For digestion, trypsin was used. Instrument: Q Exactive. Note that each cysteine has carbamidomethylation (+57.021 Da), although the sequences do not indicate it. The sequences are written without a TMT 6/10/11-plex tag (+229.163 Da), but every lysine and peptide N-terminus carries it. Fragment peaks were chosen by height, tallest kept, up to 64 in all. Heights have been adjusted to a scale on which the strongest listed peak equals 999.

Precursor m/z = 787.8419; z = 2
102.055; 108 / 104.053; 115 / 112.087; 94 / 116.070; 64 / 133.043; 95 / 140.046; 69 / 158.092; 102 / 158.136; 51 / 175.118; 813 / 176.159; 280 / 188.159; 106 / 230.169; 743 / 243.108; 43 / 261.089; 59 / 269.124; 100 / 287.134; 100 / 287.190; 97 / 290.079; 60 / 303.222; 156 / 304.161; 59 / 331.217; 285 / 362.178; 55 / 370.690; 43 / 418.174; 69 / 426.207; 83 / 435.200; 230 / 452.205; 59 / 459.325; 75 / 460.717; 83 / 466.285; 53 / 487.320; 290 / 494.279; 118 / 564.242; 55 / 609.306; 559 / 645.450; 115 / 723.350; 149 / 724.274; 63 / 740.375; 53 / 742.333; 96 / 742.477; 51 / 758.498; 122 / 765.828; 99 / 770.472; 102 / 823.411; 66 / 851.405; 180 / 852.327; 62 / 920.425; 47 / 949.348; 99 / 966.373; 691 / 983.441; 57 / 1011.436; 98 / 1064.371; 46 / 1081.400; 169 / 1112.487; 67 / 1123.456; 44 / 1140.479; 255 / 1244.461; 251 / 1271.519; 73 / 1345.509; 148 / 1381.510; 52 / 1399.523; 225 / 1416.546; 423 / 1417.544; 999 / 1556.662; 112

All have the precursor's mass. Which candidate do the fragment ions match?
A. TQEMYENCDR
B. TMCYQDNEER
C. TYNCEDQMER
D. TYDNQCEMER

(D)

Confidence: secure
Ions assigned: 102.06 Imm-E, 104.05 Imm-M, 112.09 Imm-R-NH3, 133.04 Imm-C(cam), 158.09 y1-NH3, 175.12 y1, 230.17 whole tag, 243.11 internal NQ, 261.09 internal EM, 287.13 y2-NH3, 290.08 internal CE, 303.22 a1, 304.16 y2, 331.22 b1, 418.17 y3-NH3, 435.20 y3, 466.29 a2, 494.28 b2, 564.24 y4, 609.31 b3, 723.35 b4, 724.27 y5, 823.41 a5, 851.41 b5, 852.33 y6, 949.35 y7-NH3, 966.37 y7, 983.44 a6, 1011.44 b6, 1064.37 y8-NH3, 1081.40 y8, 1112.49 a7, 1123.46 b7-NH3, 1140.48 b7, 1244.46 y9, 1271.52 b8